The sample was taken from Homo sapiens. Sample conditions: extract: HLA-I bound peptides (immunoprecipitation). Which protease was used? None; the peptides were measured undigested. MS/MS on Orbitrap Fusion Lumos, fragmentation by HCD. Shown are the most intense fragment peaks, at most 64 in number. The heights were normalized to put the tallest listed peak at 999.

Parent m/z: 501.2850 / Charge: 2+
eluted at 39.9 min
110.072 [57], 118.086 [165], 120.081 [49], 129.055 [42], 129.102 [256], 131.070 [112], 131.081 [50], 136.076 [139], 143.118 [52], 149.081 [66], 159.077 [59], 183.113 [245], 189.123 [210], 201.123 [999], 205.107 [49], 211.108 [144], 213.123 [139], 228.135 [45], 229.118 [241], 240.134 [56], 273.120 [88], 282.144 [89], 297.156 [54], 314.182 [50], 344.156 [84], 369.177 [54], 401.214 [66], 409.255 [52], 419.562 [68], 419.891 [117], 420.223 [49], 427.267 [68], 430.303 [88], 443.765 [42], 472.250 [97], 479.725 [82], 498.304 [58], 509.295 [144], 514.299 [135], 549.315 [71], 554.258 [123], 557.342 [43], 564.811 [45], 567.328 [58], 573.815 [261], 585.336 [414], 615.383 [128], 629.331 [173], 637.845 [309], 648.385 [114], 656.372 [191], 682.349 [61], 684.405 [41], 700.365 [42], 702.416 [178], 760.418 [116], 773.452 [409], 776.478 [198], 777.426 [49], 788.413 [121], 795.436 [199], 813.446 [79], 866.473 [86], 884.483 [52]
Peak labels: 118.086 y(1) +V, 189.123 y(2) +A, 430.303 y(4) +KI, 615.383 y(6) +GQ, 702.416 y(7) +S, 773.452 y(8) +A, 229.118 b(2) +EV, 700.365 b(7), 813.446 b(8) +I, 884.483 b(9) +A, 684.405 y(7)-H2O, 211.108 b(2)-H2O, 282.144 b(3)-H2O, 369.177 b(4)-H2O, 554.258 b(6)-H2O, 682.349 b(7)-H2O, 795.436 b(8)-H2O, 866.473 b(9)-H2O, 201.123 a(2), 131.081 int. AS-CO, 159.077 int. AS, 273.120 int. SGQ, 314.182 int. GQK, 344.156 int. ASGQ, 401.214 int. SGQK, 427.267 int. GQKI
Ranked matches:
* EVASGQKIAV [0.99]
PTMs: none; Molecular formula: C43H76N12O15; Precursor mass error: +0.1 ppm; Backbone bonds with an ion: 7 of 9; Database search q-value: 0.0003; Source protein: Centrosomal protein of 120 kDa (CEP120, Q8N960); Position in protein: 438-447; Species: Homo sapiens; Neutral mass: 1000.555 Da